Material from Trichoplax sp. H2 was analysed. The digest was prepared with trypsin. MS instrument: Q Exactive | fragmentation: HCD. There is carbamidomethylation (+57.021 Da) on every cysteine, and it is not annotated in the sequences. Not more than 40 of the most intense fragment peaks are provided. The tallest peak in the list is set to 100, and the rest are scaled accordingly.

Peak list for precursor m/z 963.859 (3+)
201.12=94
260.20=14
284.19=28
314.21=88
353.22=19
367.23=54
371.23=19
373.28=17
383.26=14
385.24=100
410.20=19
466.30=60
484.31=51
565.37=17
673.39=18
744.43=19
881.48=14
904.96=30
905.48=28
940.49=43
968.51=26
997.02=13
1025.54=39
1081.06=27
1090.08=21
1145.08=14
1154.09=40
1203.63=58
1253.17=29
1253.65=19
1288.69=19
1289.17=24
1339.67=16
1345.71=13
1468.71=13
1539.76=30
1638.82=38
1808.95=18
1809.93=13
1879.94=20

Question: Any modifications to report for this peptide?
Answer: The answer is no.

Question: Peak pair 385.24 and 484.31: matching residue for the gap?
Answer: Delta = 99.07; match: valine (V) (residue mass 99.07).

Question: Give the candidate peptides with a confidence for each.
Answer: {"TVLAVVEQGIAGIVAEEELSHAGQDILK": 0.99}

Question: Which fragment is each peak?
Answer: 385.24 b4, 201.12 b2, 314.21 b3, 466.30 b5-H2O, 1203.63 y23²⁺, 367.23 b4-H2O, 484.31 b5, 940.49 y18²⁺, 1154.09 y22²⁺, 1025.54 y20²⁺, 1638.82 y15, 904.96 y17²⁺, 1539.76 y14, 1253.17 y24²⁺, 284.19 int. VLA, 1081.06 y21-NH3²⁺, 968.51 y9, 1879.94 y18, 744.43 y7, 1288.69 y25²⁺, 673.39 y6, 1808.95 b18, 565.37 b6-H2O, 373.28 y3, 1339.67 y12, 260.20 y2, 881.48 y8, 1145.08 y22-H2O²⁺, 383.26 int. VLAV, 997.02 y19²⁺, 1468.71 y13

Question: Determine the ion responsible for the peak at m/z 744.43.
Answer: The ion at m/z 744.43 is y7, corresponding to the last 7 residues (AGQDILK), charge 1+.